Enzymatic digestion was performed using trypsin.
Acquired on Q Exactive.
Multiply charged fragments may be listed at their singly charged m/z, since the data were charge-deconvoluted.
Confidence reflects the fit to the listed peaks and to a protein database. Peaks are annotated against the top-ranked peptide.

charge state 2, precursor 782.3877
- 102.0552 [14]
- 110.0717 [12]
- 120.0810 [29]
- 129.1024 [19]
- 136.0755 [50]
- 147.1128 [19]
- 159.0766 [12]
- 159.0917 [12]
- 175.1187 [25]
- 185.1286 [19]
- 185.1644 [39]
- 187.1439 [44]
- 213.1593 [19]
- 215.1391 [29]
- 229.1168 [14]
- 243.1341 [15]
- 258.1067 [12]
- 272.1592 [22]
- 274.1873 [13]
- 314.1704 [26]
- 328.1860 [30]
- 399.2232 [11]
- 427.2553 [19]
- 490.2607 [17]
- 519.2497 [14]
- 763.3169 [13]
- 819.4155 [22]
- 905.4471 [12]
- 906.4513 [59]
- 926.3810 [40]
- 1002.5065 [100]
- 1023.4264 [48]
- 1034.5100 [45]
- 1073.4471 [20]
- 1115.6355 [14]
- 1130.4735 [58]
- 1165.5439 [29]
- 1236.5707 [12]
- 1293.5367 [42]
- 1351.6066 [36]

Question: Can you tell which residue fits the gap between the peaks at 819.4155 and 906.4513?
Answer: The difference is 87.0358, which corresponds to serine (S), residue mass 87.0320.

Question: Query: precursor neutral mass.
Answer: The m/z less the proton mass (1.00728), all multiplied by 2, is 1562.761 Da.

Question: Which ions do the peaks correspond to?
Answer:
- imm. E, 102.0552
- y1+, 175.1187
- a2+, 185.1644
- b2+, 213.1593
- y2+, 274.1873
- b3+, 328.1860
- b4+, 399.2232
- y4+, 490.2607
- y7+, 819.4155
- y8+, 906.4513
- y9+, 1034.5100
- y10+, 1165.5439
- y12+, 1351.6066

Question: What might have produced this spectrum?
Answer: VLDAMQSTLDSEVR
Confidence: 0.99

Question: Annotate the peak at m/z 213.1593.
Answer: The ion observed at m/z 213.1593 is b2+. It represents the first 2 residues (VL), charge 1+.

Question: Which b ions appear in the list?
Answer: b2, b3 and b4.

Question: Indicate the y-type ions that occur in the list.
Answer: y1, y2, y4, y7, y8, y9, y10 and y12.